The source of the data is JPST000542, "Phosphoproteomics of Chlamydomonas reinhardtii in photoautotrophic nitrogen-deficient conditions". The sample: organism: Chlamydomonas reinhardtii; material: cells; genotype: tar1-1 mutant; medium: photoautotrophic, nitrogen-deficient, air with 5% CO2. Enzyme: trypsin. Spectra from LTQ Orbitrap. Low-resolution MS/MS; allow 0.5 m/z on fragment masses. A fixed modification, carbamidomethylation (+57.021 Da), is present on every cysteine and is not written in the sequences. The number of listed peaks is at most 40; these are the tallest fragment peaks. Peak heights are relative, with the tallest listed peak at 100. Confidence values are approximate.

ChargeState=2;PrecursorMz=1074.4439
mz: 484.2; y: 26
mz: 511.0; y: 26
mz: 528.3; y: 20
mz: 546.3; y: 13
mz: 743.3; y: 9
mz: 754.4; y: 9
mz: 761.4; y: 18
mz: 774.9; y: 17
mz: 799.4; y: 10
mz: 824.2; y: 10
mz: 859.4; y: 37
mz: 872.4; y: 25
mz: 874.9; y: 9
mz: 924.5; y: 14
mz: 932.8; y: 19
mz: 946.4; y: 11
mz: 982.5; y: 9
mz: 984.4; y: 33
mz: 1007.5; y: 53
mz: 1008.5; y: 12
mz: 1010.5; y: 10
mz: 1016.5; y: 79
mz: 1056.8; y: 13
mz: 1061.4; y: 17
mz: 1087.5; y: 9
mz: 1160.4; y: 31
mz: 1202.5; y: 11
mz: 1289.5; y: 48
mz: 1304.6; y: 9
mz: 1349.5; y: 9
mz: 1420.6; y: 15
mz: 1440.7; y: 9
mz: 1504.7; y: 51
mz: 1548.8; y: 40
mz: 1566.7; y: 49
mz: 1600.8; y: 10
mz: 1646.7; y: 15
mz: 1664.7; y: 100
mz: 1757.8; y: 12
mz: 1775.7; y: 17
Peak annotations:
y8 859.4
y10 1087.5
y11 1202.5
y12 1349.5
y13 1420.6
y15 1664.7
y17(2+) 932.8
b5 484.2
b8 799.4
b9 946.4
b10 1061.4
b11 1160.4
b12 1289.5
b14 1504.7
y6-H3PO4 546.3
y7-H2O 754.4
y8-H3PO4 761.4
y15-H3PO4 1566.7
y15-H2O 1646.7
b17-H3PO4 or y16-H2O 1775.7
Best candidate: SPVAEPFAM[Oxidation]DVESQSS[Phospho]DGAK
Estimated confidence: moderate
Runners-up: SPVAEPFAM[Oxidation]DVESQS[Phospho]SDGAK, very low
These differ only in where the modification sits.
Measured neutral mass: 2146.873 Da